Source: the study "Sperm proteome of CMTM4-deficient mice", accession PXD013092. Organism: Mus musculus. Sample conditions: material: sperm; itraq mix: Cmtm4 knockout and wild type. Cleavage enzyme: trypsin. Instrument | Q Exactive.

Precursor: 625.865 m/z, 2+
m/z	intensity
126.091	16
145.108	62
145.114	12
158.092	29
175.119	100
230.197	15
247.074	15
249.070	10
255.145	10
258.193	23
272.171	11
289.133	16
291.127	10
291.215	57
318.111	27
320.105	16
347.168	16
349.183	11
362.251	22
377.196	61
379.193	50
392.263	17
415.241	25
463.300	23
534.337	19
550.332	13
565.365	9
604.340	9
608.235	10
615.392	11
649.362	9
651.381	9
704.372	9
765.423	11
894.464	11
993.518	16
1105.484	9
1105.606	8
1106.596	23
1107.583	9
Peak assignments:
  291.215 y_1
  362.251 y_2
  463.300 y_3
  550.332 y_4
  651.381 y_5
  765.423 y_6
  894.464 y_7
  258.193 b_1
  230.197 a_1
  145.108 tag ion
Top candidate: (itraq4)-IVENTSTAK(itraq4) [confident, 99%]
Modified residues: an iTRAQ 4-plex tag on the N-terminus and an iTRAQ 4-plex tag on K9 | Molecular formula: C48[13C]6H95N13[15N]2O18 | Calculated monoisotopic mass: 1249.7122 Da | Cleavages seen: 8 of 8 | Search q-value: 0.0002 | Source protein: A kinase (PRKA) anchor protein 14 (Akap14, Q3V0I7) | Neutral mass: 1249.715 Da | Order not shown by the fragments: none